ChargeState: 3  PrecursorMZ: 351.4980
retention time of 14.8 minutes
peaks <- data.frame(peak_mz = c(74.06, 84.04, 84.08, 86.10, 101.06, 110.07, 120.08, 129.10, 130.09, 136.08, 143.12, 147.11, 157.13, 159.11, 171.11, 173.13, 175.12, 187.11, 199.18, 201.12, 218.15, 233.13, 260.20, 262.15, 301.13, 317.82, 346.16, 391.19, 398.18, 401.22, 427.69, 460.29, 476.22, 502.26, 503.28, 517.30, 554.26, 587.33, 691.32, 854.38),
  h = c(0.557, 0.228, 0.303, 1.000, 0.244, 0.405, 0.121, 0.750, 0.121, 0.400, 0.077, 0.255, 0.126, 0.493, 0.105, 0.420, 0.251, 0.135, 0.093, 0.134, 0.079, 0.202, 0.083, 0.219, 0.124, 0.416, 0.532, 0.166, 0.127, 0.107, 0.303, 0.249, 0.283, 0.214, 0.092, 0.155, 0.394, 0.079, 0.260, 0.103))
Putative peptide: TPYHYESR (99%)
Modifications: none; Formula: C47H65N13O15; Error: -0.1 ppm; Measured neutral mass: 1051.472 Da
Labelled peaks:
  175.12 y1+ +R
  262.15 y2+ +S
  391.19 y3+ +E
  554.26 y4+ +Y
  691.32 y5+ +H
  346.16 y5++
  854.38 y6+ +Y
  427.69 y6++
  476.22 y7++ +P
  317.82 y7+++
  74.06 a1+
  171.11 a2+
  398.18 int(PYH)
  84.04 immonium E-H2O
  110.07 immonium H
  136.08 immonium Y

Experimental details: The digestion used trypsin.